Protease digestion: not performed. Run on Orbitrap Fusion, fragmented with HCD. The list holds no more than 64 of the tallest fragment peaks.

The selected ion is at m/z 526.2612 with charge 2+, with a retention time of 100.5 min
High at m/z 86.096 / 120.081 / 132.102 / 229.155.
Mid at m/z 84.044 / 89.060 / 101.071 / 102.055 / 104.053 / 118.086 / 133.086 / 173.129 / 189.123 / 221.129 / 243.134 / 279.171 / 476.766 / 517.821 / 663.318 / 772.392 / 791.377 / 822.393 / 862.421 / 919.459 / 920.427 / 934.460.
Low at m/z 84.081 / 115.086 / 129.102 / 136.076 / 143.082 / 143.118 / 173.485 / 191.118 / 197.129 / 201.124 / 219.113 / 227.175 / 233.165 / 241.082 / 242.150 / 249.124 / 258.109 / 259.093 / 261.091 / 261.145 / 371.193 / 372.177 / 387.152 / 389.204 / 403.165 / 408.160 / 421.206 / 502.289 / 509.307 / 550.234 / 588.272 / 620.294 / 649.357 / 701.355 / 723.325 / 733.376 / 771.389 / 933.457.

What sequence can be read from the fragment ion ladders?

In neutral form, the 2+ precursor at m/z 526.2612 has a mass of 1050.508 Da.

Reading from the C-terminal end, the y series starts at water plus a proton (19.018):
y1 132.102: +113.084 = L/I
y2 261.145: +129.043 = E
y3 389.204: +128.059 = Q
y4 502.289: +113.085 = L/I
y5 649.357: +147.068 = F
The gap from the last y ion to the whole peptide (MH+) is 402.16, which corresponds to a stretch that the mass alone does not identify

Here is the b series, read from the N-terminus and starting from a proton (1.007):
b2 143.082: +142.075 = perhaps A + A
b4 403.165: +260.083 = a gap that could be E + M
b5 550.234: +147.069 = F
b6 663.318: +113.084 = L/I
b7 791.377: +128.059 = Q
b8 920.427: +129.050 = E
Gap between the last b ion and the whole peptide (MH+, less water): 113.08 = L/I

So far the sequence reads [142.075][260.083]FLQEL, with masses in place of the unread parts. Any L could be I.

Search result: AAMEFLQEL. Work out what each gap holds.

142.075 Da is AA, whose residues add up to 142.074.
260.083 Da is ME, whose residues add up to 260.083.
The whole peptide comes to 1050.506 Da, against 1050.508 measured.

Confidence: 0.99
Peak labels:
132.102 → y1
261.145 → y2
389.204 → y3
502.289 → y4
649.357 → y5
143.082 → b2
403.165 → b4
550.234 → b5
663.318 → b6
791.377 → b7
920.427 → b8
243.134 → y2-H2O
371.193 → y3-H2O
372.177 → y3-NH3
115.086 → a2
242.150 → internal-LQ
258.109 → internal-QE
261.091 → internal-ME
408.160 → internal-MEF
84.044 → immonium E-H2O
86.096 → immonium L/I
101.071 → immonium Q
102.055 → immonium E
104.053 → immonium M
120.081 → immonium F
Another precursor seems to contribute: TFIEELEAV (2+, m/z 525.77): y1 118.086, y2 189.123, b2 249.124, b5 620.294, b6 733.376, b7 862.421, b8 933.457